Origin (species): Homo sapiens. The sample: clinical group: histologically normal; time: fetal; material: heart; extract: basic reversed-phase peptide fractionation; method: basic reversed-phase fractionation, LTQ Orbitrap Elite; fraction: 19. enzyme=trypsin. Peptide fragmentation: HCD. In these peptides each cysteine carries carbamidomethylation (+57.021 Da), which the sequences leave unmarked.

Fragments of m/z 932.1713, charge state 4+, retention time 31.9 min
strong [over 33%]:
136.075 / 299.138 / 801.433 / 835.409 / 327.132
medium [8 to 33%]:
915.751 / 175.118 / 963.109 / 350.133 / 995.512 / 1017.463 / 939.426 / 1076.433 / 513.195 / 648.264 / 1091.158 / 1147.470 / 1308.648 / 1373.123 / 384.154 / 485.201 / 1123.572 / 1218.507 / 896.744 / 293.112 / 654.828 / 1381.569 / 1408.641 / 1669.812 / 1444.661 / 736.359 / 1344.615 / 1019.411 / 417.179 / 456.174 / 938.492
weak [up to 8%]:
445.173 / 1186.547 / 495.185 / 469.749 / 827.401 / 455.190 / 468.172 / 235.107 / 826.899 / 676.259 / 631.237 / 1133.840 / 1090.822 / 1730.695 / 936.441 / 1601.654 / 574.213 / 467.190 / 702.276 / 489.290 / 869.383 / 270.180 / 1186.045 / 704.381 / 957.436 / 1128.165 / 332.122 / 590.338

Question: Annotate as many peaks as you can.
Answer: y1 +R at 175.12, y3 +WK at 489.29, y4 +T at 590.34, y5 +N at 704.38, y6 +P at 801.43, y7 +H at 938.49, y7^2+ at 469.75, y8 +G at 995.51, y9 +Q at 1123.57, y11 +GQ at 1308.65, y11^2+ at 654.83, y12^2+ +Y at 736.36, y14 +PT at 1669.81, y14^2+ at 835.41, y16^2+ +SD at 936.44, y21^2+ at 1186.05, y24^2+ +PGY at 1344.62, y24^3+ at 896.74, y25^2+ +G at 1373.12, y25^3+ at 915.75, y26^2+ +A at 1408.64, y26^3+ at 939.43, y27^3+ +A at 963.11, y28^3+ +Y at 1017.46, y30^3+ +GY at 1090.82, y31^3+ +E at 1133.84, b2 +YY at 327.13, b3 +E at 456.17, b4 +G at 513.20, b5 +Y at 676.26, y14-NH3^2+ at 826.90, b4-H2O at 495.19, a2 at 299.14, a4 at 485.20, a5 at 648.26, internal YA at 235.11, internal YE at 293.11, internal YEG-H2O at 332.12, internal YEG at 350.13, internal GYY at 384.15, internal GYYA at 455.19, immonium Y at 136.08, y14-NH3^2+ isotope at 827.40, y30^3+ isotope at 1091.16, y21^2+ isotope at 1186.55

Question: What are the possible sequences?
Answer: YYEGYYAAGPGYGGRNDSDPTYGQQGHPNTWKR
Confidence: 99%
Alternative assignments: none

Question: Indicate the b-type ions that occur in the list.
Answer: b2, b3, b4 and b5.

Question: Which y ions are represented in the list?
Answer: y1, y3, y4, y5, y6, y7, y8, y9, y11, y12, y14, y16, y21, y24, y25, y26, y27, y28, y30 and y31.

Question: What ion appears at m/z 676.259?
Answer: mz=676.259; ion=b5; description=the first 5 residues (YYEGY), charge 1+